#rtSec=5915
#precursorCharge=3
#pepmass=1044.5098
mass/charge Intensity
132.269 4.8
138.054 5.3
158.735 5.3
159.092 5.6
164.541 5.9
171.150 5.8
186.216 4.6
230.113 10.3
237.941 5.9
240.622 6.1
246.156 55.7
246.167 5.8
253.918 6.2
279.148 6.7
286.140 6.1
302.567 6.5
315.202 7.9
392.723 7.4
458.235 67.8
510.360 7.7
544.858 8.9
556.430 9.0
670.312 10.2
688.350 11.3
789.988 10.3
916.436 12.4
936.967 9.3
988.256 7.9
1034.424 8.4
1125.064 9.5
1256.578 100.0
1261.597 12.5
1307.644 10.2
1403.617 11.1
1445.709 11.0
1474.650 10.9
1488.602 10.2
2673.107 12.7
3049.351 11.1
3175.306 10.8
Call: ATGIFALDEIDDIAIVAM[Oxidation]PDGATLEDPDAR, fairly confident
Modified residues: oxidation on M18
Backbone bonds with an ion: 9 of 29
Protein: Phage tail protein (THSYN_15330, A0A2K8U9E4)
Protein positions: 345-374
Taxon: Candidatus Thiodictyon
Precursor neutral mass: 3130.508 Da
What each peak is:
230.113 b3
246.156 y2
458.235 y4
916.436 y8
1256.578 y12
1261.597 b12
1403.617 y13
1445.709 b14
1474.650 y14

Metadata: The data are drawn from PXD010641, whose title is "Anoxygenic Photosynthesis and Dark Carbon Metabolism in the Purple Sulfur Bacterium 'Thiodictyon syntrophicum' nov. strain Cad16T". Organism(s): Candidatus Thiodictyon syntrophicum str. Cad16. Experimental condition: strain: Cad16T; genome: GCA_002813775.1; material: cells from in situ dialysis bag culture; medium: autotrophic Pfennig's medium II; setting: Lake Cadagno chemocline, in situ. Digestion enzyme: trypsin. How were the spectra acquired? On Q Exactive, using HCD.